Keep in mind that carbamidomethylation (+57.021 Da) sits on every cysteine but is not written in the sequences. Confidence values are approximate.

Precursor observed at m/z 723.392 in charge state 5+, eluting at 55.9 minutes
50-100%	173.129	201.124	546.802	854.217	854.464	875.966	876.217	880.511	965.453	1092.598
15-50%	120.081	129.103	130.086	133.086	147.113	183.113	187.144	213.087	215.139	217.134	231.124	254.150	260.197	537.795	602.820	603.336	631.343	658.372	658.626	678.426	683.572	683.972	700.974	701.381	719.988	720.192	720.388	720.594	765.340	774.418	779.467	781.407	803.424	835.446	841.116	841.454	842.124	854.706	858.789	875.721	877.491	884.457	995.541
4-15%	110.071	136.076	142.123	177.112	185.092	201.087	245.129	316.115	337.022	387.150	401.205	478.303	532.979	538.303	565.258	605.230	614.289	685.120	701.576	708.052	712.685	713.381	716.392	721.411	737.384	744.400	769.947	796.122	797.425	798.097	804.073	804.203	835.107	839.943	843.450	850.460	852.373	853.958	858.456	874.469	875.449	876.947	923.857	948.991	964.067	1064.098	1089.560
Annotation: 147.11 -> y1 +K; 260.20 -> y2 +L; 478.30 -> y4 +FA; 678.43 -> y6 +SI; 779.47 -> y7 +T; 880.51 -> y8 +T; 995.54 -> y9 +D; 1092.60 -> y10 +P; 546.80 -> y10++; 603.34 -> y11++ +L; 796.12 -> y21+++; 877.49 -> y23+++ +PF; 201.12 -> b2 +IS; 401.21 -> b4 +AE; 614.29 -> b11++; 803.42 -> b21+++; 841.12 -> b22+++ +L; 129.10 -> y1-H2O; 130.09 -> y1-NH3; 537.80 -> y10-H2O++; 183.11 -> b2-H2O; 254.15 -> b3-H2O; 965.45 -> b9-H2O; 173.13 -> a2; 719.99 -> precursor-NH3^5; 316.12 -> int AED; 387.15 -> int AEDA; 110.07 -> immonium H; 120.08 -> immonium F; 720.19 -> precursor-NH3^5 M+1; 720.39 -> precursor-NH3^5 M+2; 720.59 -> precursor-NH3^5 M+3; 841.45 -> b22+++ M+1
ID: ISAEDAMKHPFFLSLGERIHKLPDTTSIFALK [90%]
Calculated mass: 3611.9174 Da
Explained intensity: 48%
Source protein: Cyclin-dependent kinase 16 (CDK16, Q00536)
Protein positions: 435-466
Neutral mass: 3611.924 Da
Residues the ladder does not order: I1-S2, A3-E4, D5-H9, P10-F11, F12-K21, S27-I28, F29-A30

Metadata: The analysed material came from Homo sapiens. Digestion: trypsin. The spectra were recorded with HCD fragmentation.